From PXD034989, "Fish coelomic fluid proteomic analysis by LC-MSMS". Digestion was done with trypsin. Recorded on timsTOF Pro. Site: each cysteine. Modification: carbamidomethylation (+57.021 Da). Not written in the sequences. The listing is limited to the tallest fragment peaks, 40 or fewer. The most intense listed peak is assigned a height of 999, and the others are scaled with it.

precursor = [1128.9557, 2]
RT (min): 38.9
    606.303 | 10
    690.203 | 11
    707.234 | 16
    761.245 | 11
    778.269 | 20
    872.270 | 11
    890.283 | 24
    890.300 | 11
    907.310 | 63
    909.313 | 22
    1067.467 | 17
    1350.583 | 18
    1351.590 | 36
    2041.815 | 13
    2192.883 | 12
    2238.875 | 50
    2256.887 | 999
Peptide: SEESCNAEPDAGPCFGM[Oxidation]VQR
Estimated confidence: 0.90
Could also be: none close
Modified residues: oxidation on M17; Calculated monoisotopic mass: 2255.8882 Da; Mass error: +3.8 ppm; Intensity explained: 89%
Peak identities: {"y5": 606.303, "y9": 1067.467, "y12": 1350.583, "b6": 707.234, "b7": 778.269, "b8": 907.310, "b6-NH3": 690.203, "b7-NH3": 761.245, "b8-NH3": 890.283, "parent": 2256.887}